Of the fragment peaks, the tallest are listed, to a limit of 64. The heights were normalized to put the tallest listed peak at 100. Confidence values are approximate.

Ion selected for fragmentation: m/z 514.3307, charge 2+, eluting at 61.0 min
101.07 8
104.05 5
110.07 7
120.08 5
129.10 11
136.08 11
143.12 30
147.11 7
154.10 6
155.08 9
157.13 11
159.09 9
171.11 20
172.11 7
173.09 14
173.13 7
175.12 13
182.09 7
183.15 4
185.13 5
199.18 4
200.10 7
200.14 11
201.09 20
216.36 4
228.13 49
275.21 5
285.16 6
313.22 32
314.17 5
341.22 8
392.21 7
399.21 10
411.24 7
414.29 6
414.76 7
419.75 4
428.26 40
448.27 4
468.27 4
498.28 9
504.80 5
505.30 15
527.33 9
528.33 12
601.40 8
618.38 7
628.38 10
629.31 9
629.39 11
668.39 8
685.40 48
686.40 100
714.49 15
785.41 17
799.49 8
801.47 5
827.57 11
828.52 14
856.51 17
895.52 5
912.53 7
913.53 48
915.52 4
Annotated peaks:
mz,ion
129.10,y1-H2O
147.11,y1
173.09,a2
201.09,b2
275.21,y2
314.17,b3
414.29,y7++
601.40,y5
714.49,y6
827.57,y7
Leading candidate: AEILNLVKK - good
Elemental formula: C47H86N12O13 | Theoretical neutral mass: 1026.6437 Da | Error: +3.0 ppm | Explained intensity: 12% | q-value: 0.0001 | Protein match: Collagen alpha-3(VI) chain (Col6a3, E9PWQ3) | Residues: 896-904 | Organism: Mus musculus | Neutral mass: 1026.647 Da | Stretches of unproven order: A1-E2, N5-V7

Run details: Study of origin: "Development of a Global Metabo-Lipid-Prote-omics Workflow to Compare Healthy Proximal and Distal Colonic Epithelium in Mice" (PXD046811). Organism(s): Mus musculus. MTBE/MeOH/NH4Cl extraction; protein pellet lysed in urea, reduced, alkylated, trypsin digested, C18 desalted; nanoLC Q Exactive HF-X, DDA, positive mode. The sample: genotype: wild type; health: healthy. The protein sample was treated with trypsin for digestion. Fragment spectra were generated by HCD and measured on Q Exactive HF-X.